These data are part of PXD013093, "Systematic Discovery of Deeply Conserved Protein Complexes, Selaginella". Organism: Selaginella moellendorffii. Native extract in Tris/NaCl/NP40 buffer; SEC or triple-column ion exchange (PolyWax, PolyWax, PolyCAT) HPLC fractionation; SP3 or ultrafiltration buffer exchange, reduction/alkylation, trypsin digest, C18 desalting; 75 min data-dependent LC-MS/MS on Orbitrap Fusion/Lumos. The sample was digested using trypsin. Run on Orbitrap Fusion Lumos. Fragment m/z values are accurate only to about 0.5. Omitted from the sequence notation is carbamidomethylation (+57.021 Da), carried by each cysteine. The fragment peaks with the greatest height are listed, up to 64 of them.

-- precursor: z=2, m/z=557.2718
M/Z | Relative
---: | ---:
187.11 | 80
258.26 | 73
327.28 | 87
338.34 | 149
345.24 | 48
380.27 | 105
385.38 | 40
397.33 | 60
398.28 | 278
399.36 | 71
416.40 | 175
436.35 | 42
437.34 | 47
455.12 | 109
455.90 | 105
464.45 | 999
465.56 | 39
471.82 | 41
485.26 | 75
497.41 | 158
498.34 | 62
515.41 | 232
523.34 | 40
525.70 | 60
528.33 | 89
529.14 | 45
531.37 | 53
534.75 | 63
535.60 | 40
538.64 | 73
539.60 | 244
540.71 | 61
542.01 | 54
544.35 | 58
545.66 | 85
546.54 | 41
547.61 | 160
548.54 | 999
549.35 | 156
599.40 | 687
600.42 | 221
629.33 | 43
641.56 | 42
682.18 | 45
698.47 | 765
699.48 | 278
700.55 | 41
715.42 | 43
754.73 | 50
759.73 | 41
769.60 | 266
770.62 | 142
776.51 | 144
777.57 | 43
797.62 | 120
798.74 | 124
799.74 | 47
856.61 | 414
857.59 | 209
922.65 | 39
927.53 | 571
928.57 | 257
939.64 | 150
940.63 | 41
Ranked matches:
1. SVASAVNM[Oxidation]YR (very strong, 99%)
Modified residues: oxidation on M8 | Formula: C46H76N14O16S | Cleavages seen: 8 of 9
Ions assigned:
187.11  b2+
258.26  b3+
327.28  b4-H2O+
338.34  y2+
345.24  b4+
385.38  y6++
398.28  b5-H2O+
399.36  b5-H2O+ 13C
416.40  b5+
464.45  y8++
485.26  y3+
497.41  b6-H2O+
498.34  b6-H2O+ 13C
515.41  b6+
548.54  parent-H2O++
599.40  y4+
600.42  y4+ 13C
629.33  b7+
698.47  y5+
699.48  y5+ 13C
769.60  y6+
770.62  y6+ 13C
776.51  b8+
777.57  b8+ 13C
856.61  y7+
857.59  y7+ 13C
927.53  y8+
928.57  y8+ 13C
939.64  b9+
940.63  b9+ 13C